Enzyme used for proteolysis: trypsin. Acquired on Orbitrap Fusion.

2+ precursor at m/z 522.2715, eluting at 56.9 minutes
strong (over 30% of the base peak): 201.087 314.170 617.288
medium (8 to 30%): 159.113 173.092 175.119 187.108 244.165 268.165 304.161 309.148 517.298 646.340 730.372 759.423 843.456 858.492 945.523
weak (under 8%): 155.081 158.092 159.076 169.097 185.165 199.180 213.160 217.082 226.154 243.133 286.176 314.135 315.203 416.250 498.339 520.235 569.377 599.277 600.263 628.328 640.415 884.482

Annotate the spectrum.
175.119 -> y(1), 304.161 -> y(2), 520.235 -> y(4), 617.288 -> y(5), 309.148 -> y(5)^2+, 730.372 -> y(6), 843.456 -> y(7), 201.087 -> b(2), 314.170 -> b(3), 158.092 -> y(1)-NH3, 599.277 -> y(5)-H2O, 600.263 -> y(5)-NH3, 173.092 -> a(2), 286.176 -> a(3), 217.082 -> internal SE, 243.133 -> internal EL, 314.135 -> internal PSE

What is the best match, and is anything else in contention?
AELLPSEER
Estimated probability: 99%
Competing matches: -
Likely also present: VSVLETTAPK, charge 2, m/z 522.80; its peaks: 187.108 -> b(2), 244.165 -> y(2), 315.203 -> y(3), 416.250 -> y(4), 517.298 -> y(5), 646.340 -> y(6), 759.423 -> y(7), 858.492 -> y(8), 945.523 -> y(9)